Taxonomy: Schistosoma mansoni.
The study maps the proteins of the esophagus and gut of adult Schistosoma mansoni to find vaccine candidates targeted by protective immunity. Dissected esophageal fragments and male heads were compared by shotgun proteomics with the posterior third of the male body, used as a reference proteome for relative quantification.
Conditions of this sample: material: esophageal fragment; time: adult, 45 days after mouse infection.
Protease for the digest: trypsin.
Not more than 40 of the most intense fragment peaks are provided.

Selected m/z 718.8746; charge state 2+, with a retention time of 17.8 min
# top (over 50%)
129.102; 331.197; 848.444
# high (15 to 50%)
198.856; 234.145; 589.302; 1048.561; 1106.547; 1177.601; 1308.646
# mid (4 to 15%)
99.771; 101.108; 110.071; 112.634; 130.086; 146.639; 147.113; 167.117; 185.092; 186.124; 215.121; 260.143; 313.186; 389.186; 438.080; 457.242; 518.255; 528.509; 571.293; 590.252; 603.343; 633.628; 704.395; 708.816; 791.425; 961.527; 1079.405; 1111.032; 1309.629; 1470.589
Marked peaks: 129.102 [y_1-H2O], 331.197 [y_3], 848.444 [y_9], 1106.547 [b_11], 1177.601 [y_12], 1308.646 [y_13], 1048.561 [y_11], 234.145 [y_2], 589.302 [b_5], 186.124 [int GK], 147.113 [y_1], 961.527 [y_10], 101.108 [a_1], 260.143 [b_2], 791.425 [y_8], 389.186 [b_3], 704.395 [y_7], 603.343 [y_6], 130.086 [y_1-NH3], 185.092 [int PS], 313.186 [y_3-H2O], 571.293 [b_5-H2O]
Sequence: KMESLGSTSGKPSK
Chance of being right: 99%
Also possible: n/a
Elemental formula: C59H105N17O22S
Theoretical neutral mass: 1435.7341 Da
Matched intensity: 79%
Bonds covered: 11 of 13
Protein: Peptidyl-prolyl cis-trans isomerase (Q26565)
Protein's organism: Schistosoma mansoni